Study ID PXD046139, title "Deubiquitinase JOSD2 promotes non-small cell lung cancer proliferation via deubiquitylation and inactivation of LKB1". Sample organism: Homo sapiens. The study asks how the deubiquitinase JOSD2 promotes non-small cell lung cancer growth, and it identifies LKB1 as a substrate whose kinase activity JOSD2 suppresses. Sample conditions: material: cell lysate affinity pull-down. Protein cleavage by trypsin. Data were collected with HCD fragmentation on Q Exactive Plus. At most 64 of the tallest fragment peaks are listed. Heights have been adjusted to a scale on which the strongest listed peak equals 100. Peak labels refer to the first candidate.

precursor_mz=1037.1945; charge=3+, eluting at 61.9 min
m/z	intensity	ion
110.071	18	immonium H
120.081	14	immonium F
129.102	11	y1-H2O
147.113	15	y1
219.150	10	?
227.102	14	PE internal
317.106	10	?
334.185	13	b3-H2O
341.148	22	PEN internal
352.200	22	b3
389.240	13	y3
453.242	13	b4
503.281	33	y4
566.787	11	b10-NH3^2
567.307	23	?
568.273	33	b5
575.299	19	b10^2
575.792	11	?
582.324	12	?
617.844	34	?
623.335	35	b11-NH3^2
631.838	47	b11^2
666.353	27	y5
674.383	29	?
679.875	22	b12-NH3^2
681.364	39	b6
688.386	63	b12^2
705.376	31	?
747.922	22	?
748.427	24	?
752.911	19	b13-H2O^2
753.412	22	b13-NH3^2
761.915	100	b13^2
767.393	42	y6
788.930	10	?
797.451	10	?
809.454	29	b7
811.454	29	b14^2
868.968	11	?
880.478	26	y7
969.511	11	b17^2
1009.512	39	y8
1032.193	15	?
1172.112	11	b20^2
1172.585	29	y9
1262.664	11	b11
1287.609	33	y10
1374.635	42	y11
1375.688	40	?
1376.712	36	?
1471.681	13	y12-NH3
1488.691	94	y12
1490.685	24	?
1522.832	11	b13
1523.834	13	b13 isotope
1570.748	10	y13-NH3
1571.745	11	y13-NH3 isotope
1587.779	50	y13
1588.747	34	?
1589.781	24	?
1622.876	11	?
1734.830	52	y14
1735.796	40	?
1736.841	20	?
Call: LTHTDLKPENILFVNSDYELTYNLEK
Probability: 0.99
Modified residues: none; Formula: C141H217N33O46; Mass error: -1.2 ppm; Bond coverage: 20 of 25; Species: Homo sapiens; Measured neutral mass: 3108.562 Da